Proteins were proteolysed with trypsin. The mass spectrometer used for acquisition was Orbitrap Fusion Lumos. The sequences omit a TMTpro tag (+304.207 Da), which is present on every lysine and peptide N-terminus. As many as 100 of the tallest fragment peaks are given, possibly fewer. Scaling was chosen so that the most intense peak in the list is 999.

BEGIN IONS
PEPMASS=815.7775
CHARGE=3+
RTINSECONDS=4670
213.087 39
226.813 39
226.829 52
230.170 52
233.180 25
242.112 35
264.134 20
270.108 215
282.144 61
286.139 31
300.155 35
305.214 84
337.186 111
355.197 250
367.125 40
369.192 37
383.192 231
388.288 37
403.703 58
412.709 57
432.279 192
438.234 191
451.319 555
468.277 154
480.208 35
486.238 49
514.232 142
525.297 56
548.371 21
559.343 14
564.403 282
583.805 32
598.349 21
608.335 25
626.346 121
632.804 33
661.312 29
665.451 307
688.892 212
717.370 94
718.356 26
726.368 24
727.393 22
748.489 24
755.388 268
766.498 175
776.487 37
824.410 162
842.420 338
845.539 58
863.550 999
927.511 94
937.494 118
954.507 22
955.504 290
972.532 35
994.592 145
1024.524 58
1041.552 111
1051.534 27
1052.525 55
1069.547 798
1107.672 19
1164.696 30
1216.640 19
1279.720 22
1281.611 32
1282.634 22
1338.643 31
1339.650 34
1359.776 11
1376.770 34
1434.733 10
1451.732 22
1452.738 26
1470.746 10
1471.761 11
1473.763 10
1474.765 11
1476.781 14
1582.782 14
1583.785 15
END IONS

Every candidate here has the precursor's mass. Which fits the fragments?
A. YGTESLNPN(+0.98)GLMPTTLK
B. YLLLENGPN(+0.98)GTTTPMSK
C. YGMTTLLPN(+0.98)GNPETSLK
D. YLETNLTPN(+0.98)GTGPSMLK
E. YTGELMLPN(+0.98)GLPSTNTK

YGTESLNPN(+0.98)GLMPTTLK, option A. Count of matched b and y ions: 22 for A, 3 for B, 4 for C, 3 for D and 4 for E.

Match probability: 99%
Assignments:
213.087,int PN(+0.98)
270.108,int PN(+0.98)G
282.144,int PTT-H2O
286.139,int N(+0.98)GL
300.155,int PTT
305.214,whole tag
383.192,int PN(+0.98)GL
432.279,y5(2+)
451.319,y1
468.277,b1
514.232,int PN(+0.98)GLM
525.297,b2
564.403,y2
598.349,a3
608.335,b3-H2O
626.346,b3
665.451,y3
688.892,y10(2+)
727.393,a4
748.489,y4-H2O
755.388,b4
766.498,y4
824.410,b5-H2O
842.420,b5
845.539,y5-H2O
863.550,y5
927.511,a6
937.494,b6-H2O
955.504,b6
994.592,y6
1041.552,a7
1051.534,b7-H2O
1052.525,b7-NH3
1069.547,b7
1107.672,y7
1164.696,y8
1279.720,y9
1338.643,b10
1339.650,b10 isotope
1376.770,y10
1451.732,b11
1452.738,b11 isotope
1582.782,b12
1583.785,b12 isotope